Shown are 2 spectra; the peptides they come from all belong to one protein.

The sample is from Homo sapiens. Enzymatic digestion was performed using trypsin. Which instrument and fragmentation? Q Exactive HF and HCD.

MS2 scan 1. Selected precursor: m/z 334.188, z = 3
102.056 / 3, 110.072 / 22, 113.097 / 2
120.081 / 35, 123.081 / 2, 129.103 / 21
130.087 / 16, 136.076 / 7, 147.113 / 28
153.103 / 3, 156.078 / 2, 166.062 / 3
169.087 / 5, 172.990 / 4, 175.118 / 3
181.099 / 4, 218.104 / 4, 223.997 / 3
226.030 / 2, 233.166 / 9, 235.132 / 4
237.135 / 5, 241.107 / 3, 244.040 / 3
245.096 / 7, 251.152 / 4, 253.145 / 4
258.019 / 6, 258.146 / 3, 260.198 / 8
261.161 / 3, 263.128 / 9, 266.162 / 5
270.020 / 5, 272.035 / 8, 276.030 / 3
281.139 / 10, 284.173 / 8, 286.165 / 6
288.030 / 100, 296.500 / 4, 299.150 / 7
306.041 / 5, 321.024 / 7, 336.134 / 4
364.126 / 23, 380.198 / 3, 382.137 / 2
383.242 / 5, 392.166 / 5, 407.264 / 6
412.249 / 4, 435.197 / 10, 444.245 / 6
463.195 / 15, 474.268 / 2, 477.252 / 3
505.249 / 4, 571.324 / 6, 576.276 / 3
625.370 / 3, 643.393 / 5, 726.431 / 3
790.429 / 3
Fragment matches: 120.081 = immonium F; 147.113 = y1; 364.126 = b3-H2O; 110.072 = immonium H; 129.103 = y1-H2O; 130.087 = y1-NH3; 463.195 = b4-H2O; 260.198 = y2; 407.264 = y3; 576.276 = b5-H2O; 102.056 = a1; 241.107 = b4²⁺; 382.137 = b3
Top candidate: EDHVLFIK
ID confidence: 0.99

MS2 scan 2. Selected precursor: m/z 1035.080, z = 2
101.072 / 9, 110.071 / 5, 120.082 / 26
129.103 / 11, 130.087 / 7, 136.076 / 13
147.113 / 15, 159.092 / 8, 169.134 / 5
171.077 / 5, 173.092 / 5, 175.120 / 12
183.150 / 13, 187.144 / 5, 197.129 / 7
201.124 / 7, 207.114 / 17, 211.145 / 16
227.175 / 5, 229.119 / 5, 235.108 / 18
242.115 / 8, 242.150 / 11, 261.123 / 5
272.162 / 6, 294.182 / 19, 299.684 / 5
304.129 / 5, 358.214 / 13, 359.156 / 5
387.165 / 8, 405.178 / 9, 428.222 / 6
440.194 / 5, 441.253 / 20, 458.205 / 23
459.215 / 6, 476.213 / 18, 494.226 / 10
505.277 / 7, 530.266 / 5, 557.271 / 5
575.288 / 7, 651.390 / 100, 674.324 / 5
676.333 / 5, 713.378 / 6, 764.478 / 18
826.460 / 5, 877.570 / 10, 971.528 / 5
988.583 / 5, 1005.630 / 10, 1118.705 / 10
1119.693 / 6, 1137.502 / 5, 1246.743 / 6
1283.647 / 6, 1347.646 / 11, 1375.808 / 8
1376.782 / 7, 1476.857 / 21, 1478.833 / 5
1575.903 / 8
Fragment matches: 651.390 = y5; 120.082 = immonium F; 1476.857 = y12; 441.253 = y3; 294.182 = y2; 764.478 = y6; 476.213 = b5-H2O; 235.108 = b2; 207.114 = a2; 211.145 = int(LP); 147.113 = y1; 183.150 = int(LP-CO); 358.214 = int(PLF); 242.150 = int(QL); 129.103 = y1-H2O; 877.570 = y7; 1118.705 = y9; 494.226 = b5; 1005.630 = y8; 405.178 = b4-H2O; 101.072 = immonium Q; 1575.903 = y13; 1375.808 = y11; 575.288 = b6-H2O; 130.087 = y1-NH3; 201.124 = int(VT); 272.162 = int(TAV); 1246.743 = y10; 988.583 = y8-NH3; 359.156 = int(TEQ); 304.129 = b3-H2O; 227.175 = int(LL); 173.092 = int(TA); 676.333 = b7-H2O
Top candidate: SFSTAVTEQLQLLPLFFK
ID confidence: 0.99

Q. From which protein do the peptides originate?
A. Proteasome activator complex subunit 4 (PSME4, Q14997).